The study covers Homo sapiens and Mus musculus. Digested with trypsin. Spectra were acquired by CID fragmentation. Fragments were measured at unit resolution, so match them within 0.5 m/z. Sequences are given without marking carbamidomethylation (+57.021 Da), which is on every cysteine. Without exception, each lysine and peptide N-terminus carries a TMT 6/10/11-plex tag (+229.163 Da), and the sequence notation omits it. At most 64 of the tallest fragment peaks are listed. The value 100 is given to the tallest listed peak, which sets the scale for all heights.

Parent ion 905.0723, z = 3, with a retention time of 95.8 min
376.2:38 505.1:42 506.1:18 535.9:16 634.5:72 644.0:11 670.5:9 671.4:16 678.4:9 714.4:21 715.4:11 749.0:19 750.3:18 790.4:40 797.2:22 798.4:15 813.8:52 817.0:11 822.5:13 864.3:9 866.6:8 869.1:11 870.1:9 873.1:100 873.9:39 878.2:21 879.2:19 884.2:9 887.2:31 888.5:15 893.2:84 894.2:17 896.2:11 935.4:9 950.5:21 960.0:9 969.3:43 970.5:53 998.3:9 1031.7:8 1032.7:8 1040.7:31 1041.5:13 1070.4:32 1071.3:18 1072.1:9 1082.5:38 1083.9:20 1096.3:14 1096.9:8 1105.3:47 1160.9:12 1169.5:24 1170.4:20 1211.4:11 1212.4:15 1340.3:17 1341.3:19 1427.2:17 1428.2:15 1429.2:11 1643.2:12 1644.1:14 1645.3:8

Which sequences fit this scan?
FEDEGAGFEESSETGDYEEK
How sure: secure, 99%

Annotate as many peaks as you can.
y1 = 376.2, y2 = 505.1, y3 = 634.5, y4 = 797.2, y6 = 969.3, y7 = 1070.4, y7(2+) = 535.9, b4 = 750.3, b6 = 878.2, b7 = 935.4, b8 = 1082.5, b9 = 1211.4, b10 = 1340.3, b11(2+) = 714.4, b13(2+) = 822.5, b14(2+) = 873.1, b17(2+) = 1040.7, b18(2+) = 1105.3, y10-H2O(2+) = 678.4, b12-H2O(2+) = 749.0, b19(2+) or y19(2+) = 1169.5, y7 iso1 = 1071.3